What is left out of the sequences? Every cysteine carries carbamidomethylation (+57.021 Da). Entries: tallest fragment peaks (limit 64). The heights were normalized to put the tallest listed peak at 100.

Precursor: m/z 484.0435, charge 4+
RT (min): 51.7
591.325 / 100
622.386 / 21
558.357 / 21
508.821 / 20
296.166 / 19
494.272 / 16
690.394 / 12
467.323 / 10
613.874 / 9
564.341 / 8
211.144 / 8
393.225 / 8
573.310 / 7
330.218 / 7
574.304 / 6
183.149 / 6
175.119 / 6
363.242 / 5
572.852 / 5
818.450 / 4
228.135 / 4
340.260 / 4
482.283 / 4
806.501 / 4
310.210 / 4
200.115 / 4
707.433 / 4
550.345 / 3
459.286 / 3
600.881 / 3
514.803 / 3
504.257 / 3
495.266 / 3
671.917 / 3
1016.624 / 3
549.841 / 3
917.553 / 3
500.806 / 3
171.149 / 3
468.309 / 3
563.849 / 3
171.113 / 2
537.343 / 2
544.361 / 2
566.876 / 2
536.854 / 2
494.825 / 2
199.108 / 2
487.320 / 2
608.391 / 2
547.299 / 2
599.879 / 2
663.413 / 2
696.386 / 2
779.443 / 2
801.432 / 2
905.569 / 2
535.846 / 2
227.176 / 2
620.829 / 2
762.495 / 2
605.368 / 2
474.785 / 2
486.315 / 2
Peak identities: [(591.325, "y5"), (622.386, "b11++"), (558.357, "b10++"), (508.821, "b9++"), (296.166, "y5++"), (494.272, "y4"), (690.394, "y6"), (211.144, "internal-PL"), (393.225, "y3"), (573.310, "y5-H2O"), (574.304, "y5-NH3"), (183.149, "internal-PL-CO"), (175.119, "y1"), (818.450, "y7"), (228.135, "internal-VQ"), (482.283, "b4"), (310.210, "internal-PLV"), (200.115, "b1"), (707.433, "b6"), (550.345, "b10-NH3++ 13C"), (459.286, "b8++"), (671.917, "b12++"), (549.841, "b10-NH3++"), (171.113, "internal-PT-CO"), (537.343, "internal-PLVVQ"), (199.108, "internal-PT"), (663.413, "b12-NH3++"), (801.432, "y7-NH3")]
Proposed sequence: [+43.0058]-RGPKPKPLVVQVPTFAR (prob. 0.99)
Intensity explained: 72%
Species: Homo sapiens
Measured neutral mass: 1932.145 Da
Residues whose order the peaks leave open: G2-K4, P5-K6, P7-L8, F15-A16

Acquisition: Taxonomy: Homo sapiens. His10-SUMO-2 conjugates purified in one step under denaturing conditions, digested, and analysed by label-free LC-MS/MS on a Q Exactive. Sample conditions: strain: U2OS; treatment: untreated; time: 0 h; extract: His10-SUMO-2 conjugate purification (denaturing). Digestion enzyme: trypsin. Method used for fragmentation: HCD.